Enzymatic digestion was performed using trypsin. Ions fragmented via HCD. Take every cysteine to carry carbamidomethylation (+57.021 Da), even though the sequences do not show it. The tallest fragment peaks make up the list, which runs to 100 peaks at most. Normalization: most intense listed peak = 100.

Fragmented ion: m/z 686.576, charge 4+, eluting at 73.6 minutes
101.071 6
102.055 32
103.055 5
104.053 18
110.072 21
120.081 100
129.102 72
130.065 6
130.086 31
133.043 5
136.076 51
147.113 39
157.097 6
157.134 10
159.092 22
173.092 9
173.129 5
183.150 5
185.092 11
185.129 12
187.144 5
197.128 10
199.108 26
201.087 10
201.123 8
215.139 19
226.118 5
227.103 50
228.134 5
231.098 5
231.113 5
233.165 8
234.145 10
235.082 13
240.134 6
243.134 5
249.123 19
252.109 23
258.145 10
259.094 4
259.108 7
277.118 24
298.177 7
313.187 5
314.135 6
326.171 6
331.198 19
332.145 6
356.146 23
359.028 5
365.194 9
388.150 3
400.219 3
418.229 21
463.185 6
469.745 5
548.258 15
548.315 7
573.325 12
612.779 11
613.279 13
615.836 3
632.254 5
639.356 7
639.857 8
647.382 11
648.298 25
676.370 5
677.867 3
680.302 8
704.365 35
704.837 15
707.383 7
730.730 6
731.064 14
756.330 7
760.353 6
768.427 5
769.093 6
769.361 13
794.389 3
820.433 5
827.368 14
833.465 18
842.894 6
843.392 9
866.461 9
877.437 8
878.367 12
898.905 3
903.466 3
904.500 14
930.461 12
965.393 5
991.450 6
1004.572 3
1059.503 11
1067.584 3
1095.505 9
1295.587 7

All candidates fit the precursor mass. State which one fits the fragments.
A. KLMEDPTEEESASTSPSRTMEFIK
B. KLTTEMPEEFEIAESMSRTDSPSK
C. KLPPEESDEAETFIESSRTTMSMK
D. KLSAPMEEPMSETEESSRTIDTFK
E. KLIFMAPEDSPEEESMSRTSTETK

Best fit: B

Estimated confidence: firm, 99%
Annotation:
120.081	immonium F
129.102	y1-H2O+
147.113	y1+
704.365	b6+
102.055	immonium E
130.086	y1-NH3+
648.298	y12++
356.146	int. PEE
418.229	y4+
331.198	y3+
104.053	immonium M
548.258	y10++
704.837	y13++
769.361	y14++
613.279	y11++ M+1
930.461	b8+
573.325	b5+
612.779	y11++
1059.503	b9+
234.145	y2+
843.392	y15++ M+1
1095.505	y10+
877.437	y8+
1295.587	y12+
760.353	y14-H2O++
991.450	y9-NH3+
314.135	int. TTE-H2O
842.894	y15++
332.145	int. TTE
157.097	y3-H2O++
463.185	int. TTEM
313.187	y3-H2O+
632.254	int. PEEFE
676.370	a6+
898.905	y16-NH3++
400.219	y4-H2O+
Likely interfering peptide: NHIEDFAPEVAWVTRSGK (3+, m/z 686.01): b2+ 252.109, b3+ 365.194, y5+ 548.315, y6+ 647.382, b6+ 756.330, b7+ 827.368, y7+ 833.465, y8+ 904.500